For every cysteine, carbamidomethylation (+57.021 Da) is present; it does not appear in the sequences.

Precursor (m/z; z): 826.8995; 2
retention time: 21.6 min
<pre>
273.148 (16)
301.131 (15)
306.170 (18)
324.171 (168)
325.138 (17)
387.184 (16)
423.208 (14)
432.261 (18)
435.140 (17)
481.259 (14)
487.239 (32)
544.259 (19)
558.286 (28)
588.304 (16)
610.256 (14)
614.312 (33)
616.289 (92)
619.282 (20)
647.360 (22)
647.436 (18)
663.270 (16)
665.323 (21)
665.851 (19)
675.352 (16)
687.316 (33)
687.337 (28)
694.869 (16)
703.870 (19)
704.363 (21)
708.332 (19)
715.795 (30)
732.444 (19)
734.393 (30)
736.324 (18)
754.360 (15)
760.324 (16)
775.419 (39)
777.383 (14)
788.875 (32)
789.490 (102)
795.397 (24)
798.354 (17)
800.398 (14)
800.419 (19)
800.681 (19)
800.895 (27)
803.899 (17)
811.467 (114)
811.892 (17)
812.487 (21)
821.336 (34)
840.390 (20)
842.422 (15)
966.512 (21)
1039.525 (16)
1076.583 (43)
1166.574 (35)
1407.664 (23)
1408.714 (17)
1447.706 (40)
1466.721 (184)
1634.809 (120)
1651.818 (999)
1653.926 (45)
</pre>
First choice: SVHYEAIEYEKER
Certainty: 90%
Mods: none
Molecular formula: C73H109N19O25
Calculated mass: 1651.7842 Da
Error: +0.1 ppm
Matched intensity: 20%
Cleavages seen: 7 of 12
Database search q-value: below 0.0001
Stretches of unproven order: S1-V2, E8-E10, K11-R13
Explained peaks:
mz,ion
324.171,b3
432.261,y3
487.239,b4
616.289,b5
665.323,y10^2
687.316,b6
800.398,b7
966.512,y7
1166.574,y9
1466.721,y11

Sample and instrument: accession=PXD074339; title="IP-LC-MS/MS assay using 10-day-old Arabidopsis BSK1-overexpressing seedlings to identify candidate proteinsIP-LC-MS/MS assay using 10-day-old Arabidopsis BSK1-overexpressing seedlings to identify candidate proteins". The sample derives from Arabidopsis thaliana. Experimental condition: material: seedlings; time: 10 days; extract: anti-GFP immunoprecipitation. The proteins underwent trypsin digestion. MS/MS on timsTOF Pro, fragmentation by CID.